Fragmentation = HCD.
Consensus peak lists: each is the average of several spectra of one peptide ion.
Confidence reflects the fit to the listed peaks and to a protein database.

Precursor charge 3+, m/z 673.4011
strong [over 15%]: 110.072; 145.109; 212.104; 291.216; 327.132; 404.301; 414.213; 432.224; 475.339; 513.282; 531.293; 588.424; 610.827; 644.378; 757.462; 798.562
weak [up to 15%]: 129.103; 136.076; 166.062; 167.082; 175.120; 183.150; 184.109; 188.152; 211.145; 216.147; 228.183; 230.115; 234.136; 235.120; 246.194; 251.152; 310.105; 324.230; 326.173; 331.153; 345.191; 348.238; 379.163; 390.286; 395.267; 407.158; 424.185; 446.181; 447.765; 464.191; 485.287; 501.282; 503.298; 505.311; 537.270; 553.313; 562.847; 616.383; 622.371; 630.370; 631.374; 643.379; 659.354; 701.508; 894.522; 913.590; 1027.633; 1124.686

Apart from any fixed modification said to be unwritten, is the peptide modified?
The answer is yes: an iTRAQ 4-plex tag on the N-terminus and an iTRAQ 4-plex tag on K16.

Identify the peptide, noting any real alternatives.
1. (itraq4)-AESVIIHPNDPILALK(itraq4), high

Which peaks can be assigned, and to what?
  110.072 imm. H
  145.109 whole tag
  183.150 internal PI-CO
  184.109 internal PN-CO
  188.152 a1
  211.145 internal PI
  212.104 internal PN
  216.147 b1
  235.120 internal HP
  251.152 internal IH
  291.216 y1
  324.230 internal PIL
  326.173 internal DPI
  327.132 internal PND
  345.191 b2
  395.267 internal PILA
  404.301 y2
  414.213 b3-H2O
  424.185 internal PNDP
  432.224 b3
  447.765 b7++
  464.191 internal HPND
  475.339 y3
  503.298 a4
  505.311 y8-H2O++
  513.282 b4-H2O
  531.293 b4
  537.270 internal PNDPI
  553.313 b9++
  562.847 y9++
  588.424 y4
  610.827 b10++
  616.383 a5
  622.371 y10-H2O++
  631.374 y10++
  644.378 b5
  659.354 b11++
  701.508 y5
  757.462 b6
  798.562 y6
  894.522 b7
  913.590 y7
  1027.633 y8
  1124.686 y9

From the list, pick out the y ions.
y1, y2, y3, y4, y5, y6, y7, y8, y9 and y10.

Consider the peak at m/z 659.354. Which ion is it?
For m/z 659.354, the assignment is b11++: the first 11 residues (AESVIIHPNDP), charge 2+.